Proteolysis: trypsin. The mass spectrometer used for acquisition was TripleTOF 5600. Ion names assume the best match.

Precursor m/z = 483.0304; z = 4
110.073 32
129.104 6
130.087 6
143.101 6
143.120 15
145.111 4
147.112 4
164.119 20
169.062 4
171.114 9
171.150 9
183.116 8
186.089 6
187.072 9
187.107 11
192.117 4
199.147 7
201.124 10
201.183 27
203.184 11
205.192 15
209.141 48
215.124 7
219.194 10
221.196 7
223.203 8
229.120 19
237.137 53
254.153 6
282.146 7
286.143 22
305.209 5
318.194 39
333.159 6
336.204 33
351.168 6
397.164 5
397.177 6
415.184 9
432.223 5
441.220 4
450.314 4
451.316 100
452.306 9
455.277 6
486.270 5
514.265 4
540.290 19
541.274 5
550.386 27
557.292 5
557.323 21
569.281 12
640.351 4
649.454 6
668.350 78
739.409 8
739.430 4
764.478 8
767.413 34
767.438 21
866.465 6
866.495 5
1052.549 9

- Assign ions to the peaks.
  y1 (451.316); y2 (550.386); y3 (649.454); y4 (764.478); b2 (237.137); b3 (336.204); b5 (540.290); b6 (668.350); b7 (767.413); b8 (866.495); b10 (1052.549); b3-18 (318.194); a2 (209.141); a6 (640.351); int(GL) (171.114); int(GQ) (186.089); int(EG) (187.072); int(EGLD) (415.184); int(VFGQ) (432.223); immonium H (110.073)

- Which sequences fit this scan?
  * HVVFGQVVEGLDVVK(itraq8) (0.99)